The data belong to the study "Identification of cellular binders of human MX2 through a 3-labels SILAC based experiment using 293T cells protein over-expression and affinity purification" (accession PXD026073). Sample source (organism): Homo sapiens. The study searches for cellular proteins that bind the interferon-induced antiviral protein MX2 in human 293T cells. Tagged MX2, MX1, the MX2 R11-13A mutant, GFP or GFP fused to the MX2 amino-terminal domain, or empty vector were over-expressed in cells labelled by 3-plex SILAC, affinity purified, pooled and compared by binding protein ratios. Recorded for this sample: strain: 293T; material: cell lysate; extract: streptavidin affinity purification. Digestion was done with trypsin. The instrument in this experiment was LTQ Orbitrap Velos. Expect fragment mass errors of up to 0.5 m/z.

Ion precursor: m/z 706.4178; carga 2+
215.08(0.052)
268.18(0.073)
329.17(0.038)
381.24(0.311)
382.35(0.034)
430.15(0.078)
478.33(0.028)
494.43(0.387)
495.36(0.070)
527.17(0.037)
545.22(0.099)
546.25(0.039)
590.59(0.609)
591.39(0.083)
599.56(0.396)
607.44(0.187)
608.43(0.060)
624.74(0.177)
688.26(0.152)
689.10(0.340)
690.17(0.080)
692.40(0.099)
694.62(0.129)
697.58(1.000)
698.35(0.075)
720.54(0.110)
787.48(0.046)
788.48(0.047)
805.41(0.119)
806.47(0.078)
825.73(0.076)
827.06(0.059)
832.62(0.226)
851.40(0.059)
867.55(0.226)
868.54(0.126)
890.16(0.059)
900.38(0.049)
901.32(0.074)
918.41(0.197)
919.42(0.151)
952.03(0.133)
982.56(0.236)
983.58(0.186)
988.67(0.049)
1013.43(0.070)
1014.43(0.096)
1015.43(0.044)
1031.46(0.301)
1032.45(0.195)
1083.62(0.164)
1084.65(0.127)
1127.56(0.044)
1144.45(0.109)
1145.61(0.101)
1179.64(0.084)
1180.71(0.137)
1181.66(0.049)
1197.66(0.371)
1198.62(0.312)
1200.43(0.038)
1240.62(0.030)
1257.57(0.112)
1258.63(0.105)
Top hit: DVNTDFLLILLK[Label:13C(6)15N(2)] (99%)
Modified residues: a heavy SILAC label on K12 | Intensity explained: 70% | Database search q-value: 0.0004 | Source protein: ATP-dependent RNA helicase DHX30 (DHX30, Q7L2E3) | Order not shown by the fragments: D1-V2
Fragment assignments:
parent-H2O²⁺	697.58
y10²⁺	599.56
y4	494.43
y10	1197.66
y10 13C	1198.62
y3	381.24
b9	1031.46
y8	982.56
y7	867.55
b8	918.41
b9 13C	1032.45
y5	607.44
y8 13C	983.58
y9	1083.62
y10-NH3	1180.71
y9 13C	1084.65
y7 13C	868.54
b7	805.41
b11	1257.57
y6	720.54
b10	1144.45
b11 13C	1258.63
b5	545.22
b9-NH3	1014.43
y10-H2O	1179.64
b4	430.15
b7 13C	806.47
b8-NH3	901.32
y2	268.18
y4 13C	495.36
b9-H2O	1013.43
y5 13C	608.43
b2	215.08
y10-NH3 13C	1181.66
b8-H2O	900.38
b10-NH3	1127.56
b9-NH3 13C	1015.43
b5 13C	546.25
b3	329.17
b5-H2O	527.17
y3 13C	382.35
b11-NH3	1240.62